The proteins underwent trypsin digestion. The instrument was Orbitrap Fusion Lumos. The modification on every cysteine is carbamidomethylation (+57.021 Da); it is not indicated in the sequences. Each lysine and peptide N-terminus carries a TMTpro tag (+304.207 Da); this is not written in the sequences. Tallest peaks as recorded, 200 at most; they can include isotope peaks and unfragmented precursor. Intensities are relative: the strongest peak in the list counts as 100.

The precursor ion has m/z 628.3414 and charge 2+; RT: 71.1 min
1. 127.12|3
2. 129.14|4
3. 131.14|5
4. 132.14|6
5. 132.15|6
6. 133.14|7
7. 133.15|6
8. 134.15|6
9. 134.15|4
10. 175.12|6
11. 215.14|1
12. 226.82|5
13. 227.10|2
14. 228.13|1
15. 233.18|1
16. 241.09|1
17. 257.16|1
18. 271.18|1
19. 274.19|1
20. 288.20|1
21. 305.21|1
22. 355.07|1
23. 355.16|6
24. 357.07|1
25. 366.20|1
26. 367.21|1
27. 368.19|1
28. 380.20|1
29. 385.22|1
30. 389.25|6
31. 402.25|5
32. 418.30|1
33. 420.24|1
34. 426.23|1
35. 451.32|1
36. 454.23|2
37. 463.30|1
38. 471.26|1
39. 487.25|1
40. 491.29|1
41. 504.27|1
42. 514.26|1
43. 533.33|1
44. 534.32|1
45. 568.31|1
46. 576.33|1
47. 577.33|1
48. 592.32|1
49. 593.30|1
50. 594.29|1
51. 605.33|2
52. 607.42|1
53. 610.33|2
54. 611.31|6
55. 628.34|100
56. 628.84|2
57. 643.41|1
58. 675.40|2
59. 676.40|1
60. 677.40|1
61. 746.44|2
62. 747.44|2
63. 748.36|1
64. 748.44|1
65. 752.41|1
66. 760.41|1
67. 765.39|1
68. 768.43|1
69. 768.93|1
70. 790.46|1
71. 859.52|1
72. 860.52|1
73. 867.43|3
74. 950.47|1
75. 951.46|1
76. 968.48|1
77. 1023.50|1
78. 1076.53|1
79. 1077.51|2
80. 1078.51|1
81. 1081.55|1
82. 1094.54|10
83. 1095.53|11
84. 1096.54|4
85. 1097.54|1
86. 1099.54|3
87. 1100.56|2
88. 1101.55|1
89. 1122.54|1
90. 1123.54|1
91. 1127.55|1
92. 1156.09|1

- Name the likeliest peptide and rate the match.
  WNFDTIR
Confidence in the match: firm

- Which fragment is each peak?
  175.12: y1, 288.20: y2, 389.25: y3, 504.27: y4, 765.39: y6, 491.29: b1, 605.33: b2, 752.41: b3, 867.43: b4, 968.48: b5, 1081.55: b6, 271.18: y2-NH3, 487.25: y4-NH3, 748.36: y6-NH3, 950.47: b5-H2O, 463.30: a1, 628.34: precursor²⁺, 305.21: whole tag, 127.12: tag reporter, 129.14: tag reporter, 131.14: tag reporter, 132.14: tag reporter, 132.15: tag reporter, 133.14: tag reporter, 133.15: tag reporter, 134.15: tag reporter, 134.15: tag reporter, 628.84: precursor²⁺+i, 951.46: b5-H2O+i
Probable co-eluting peptide: DVGVAIIGQTSSLAPADKR [z=4] - 576.33: b3, 607.42: y2, 675.40: b4, 746.44: b5, 859.52: b6